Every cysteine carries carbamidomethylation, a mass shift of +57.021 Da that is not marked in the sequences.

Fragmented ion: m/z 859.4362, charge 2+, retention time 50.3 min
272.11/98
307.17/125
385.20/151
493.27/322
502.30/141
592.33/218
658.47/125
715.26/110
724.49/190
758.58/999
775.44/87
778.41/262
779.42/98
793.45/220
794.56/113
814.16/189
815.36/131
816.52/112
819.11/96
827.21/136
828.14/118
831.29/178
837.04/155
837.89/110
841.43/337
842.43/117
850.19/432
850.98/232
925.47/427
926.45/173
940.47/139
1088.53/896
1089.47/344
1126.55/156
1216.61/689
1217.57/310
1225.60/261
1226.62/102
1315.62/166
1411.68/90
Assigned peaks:
272.11  b3-H2O
307.17  y2
385.20  b4-H2O
493.27  y3
502.30  b5
592.33  y4
658.47  y10^2
758.58  y12^2
775.44  b7-H2O
778.41  y6
779.42  y6+i
793.45  b7
794.56  b7+i
850.19  precursor-H2O^2
925.47  y7
926.45  y7+i
940.47  b8
1088.53  y8
1089.47  y8+i
1126.55  b10
1216.61  y9
1217.57  y9+i
1225.60  b11
1226.62  b11+i
1315.62  y10
1411.68  b12
Call: SDSLVKYFSVVWCK
Reliability: secure
Modifications: only the fixed ones
Calculated monoisotopic mass: 1716.8545 Da
Intensity explained: 76%
Observed mass: 1716.858 Da

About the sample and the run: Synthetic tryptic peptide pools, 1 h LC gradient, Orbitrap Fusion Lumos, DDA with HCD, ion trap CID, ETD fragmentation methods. Experimental condition: run type: standard; material: synthetic tryptic peptide pool. Ion dissociation was performed by CID. Fragments were measured at unit resolution, so match them within 0.5 m/z. Material: synthetic peptides.